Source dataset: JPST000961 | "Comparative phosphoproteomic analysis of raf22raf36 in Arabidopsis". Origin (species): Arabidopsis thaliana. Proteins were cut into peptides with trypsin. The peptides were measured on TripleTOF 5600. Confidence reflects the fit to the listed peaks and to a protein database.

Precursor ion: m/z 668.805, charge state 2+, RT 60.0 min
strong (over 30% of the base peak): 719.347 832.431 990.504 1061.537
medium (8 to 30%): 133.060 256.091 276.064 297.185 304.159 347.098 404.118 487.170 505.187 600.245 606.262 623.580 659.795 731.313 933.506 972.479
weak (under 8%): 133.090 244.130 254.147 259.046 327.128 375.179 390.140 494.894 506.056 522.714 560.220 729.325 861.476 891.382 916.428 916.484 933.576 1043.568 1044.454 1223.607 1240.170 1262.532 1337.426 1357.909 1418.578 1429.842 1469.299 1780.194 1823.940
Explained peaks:
- 304.159: y2
- 606.262: y5
- 719.347: y6
- 832.431: y7
- 990.504: y9
- 1061.537: y10
- 276.064: b2
- 347.098: b3
- 404.118: b4
- 972.479: y9-H2O
- 600.245: b6-H2O
- 659.795: p-H2O^2
- 390.140: internal C(cam)AGT
Call: DC(cam)AGTILC(cam)AAER
Estimated confidence: 0.99
Monoisotopic mass: 1335.5911 Da | Intensity explained: 62% | Bond coverage: 7 of 11 | Residues whose order the peaks leave open: D1-C2, C8-A10, E11-R12